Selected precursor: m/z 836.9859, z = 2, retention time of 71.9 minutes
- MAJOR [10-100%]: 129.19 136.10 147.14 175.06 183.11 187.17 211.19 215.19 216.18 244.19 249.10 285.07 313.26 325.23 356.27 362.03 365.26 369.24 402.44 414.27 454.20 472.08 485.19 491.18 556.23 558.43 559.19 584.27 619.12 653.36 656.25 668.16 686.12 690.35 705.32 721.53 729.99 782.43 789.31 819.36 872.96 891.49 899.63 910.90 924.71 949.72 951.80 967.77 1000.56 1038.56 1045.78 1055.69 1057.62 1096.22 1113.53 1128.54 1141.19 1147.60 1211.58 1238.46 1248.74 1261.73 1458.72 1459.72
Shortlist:
  TIPLTFTDIIRPGTK [99%]
Theoretical neutral mass: 1671.9560 Da
Matched intensity: 27%
Cleavages seen: 8 of 14
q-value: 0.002
Source protein: J domain-containing protein (XELAEV_18018953mg, A0A974DFX5)
Species: Xenopus laevis
Observed mass: 1671.957 Da
Peak annotations: {"129.19": "y1-H2O", "147.14": "y1", "187.17": "a2", "215.19": "b2", "402.44": "y4", "558.43": "y5", "653.36": "y6-H2O", "729.99": "y13²⁺", "899.63": "y8", "1000.56": "y9", "1147.60": "y10", "1248.74": "y11", "1458.72": "y13"}

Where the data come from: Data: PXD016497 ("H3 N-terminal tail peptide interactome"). Sample from Xenopus laevis. The sample was digested using trypsin. Fragmentation: HCD; instrument: Orbitrap Fusion. Fragments were measured at unit resolution, so match them within 0.5 m/z.